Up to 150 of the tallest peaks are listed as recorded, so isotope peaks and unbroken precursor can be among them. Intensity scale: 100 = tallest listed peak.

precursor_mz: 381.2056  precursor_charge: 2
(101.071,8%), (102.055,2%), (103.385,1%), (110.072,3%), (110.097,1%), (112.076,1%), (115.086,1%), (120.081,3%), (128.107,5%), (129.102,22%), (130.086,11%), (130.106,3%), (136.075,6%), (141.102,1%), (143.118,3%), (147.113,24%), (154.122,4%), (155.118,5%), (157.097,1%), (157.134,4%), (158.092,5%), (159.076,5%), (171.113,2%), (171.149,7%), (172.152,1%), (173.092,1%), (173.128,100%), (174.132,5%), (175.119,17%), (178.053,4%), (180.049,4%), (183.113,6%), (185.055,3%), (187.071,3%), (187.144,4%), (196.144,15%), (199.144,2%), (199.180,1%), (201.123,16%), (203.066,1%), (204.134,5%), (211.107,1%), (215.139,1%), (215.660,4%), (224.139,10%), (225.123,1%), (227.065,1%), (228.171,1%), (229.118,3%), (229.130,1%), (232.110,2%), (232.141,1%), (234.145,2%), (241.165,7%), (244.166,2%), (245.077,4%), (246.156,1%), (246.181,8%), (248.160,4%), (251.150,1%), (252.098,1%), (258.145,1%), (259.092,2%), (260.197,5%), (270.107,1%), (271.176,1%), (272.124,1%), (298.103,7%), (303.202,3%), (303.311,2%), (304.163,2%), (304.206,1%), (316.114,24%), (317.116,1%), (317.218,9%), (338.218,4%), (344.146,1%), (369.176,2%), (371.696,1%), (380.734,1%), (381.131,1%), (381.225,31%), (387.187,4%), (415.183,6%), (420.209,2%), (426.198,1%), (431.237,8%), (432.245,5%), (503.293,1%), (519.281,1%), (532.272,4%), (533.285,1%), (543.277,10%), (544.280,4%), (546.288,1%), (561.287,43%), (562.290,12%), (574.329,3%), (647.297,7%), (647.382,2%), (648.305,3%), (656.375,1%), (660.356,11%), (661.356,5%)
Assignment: TVEDAVK
Probability correct: 99%
Runners-up: none close
Molecular formula: C32H56N8O13 | Theoretical neutral mass: 760.3967 Da | Error: -0.0 ppm | Explained intensity: 59% | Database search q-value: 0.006
Identified fragments: 147.113 y1, 246.181 y2, 317.218 y3, 432.245 y4, 561.287 y5, 660.356 y6, 201.123 b2, 129.102 y1-H2O, 130.086 y1-NH3, 228.171 y2-H2O, 543.277 y5-H2O, 183.113 b2-H2O, 173.128 a2, 143.118 int AV-CO, 159.076 int DA-CO, 171.113 int AV, 187.071 int DA, 211.107 int VE-H2O, 227.065 int ED-H2O, 229.118 int VE, 245.077 int ED, 298.103 int EDA-H2O, 316.114 int EDA, 344.146 int VED, 415.183 int VEDA, 102.055 imm(E), 130.106 y1-H2O+i, 174.132 a2+i, 317.116 int EDA+i, 544.280 y5-H2O+i, 562.290 y5+i, 661.356 y6+i

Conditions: The peptides come from proteins digested with trypsin. Acquisition was done on Q Exactive HF.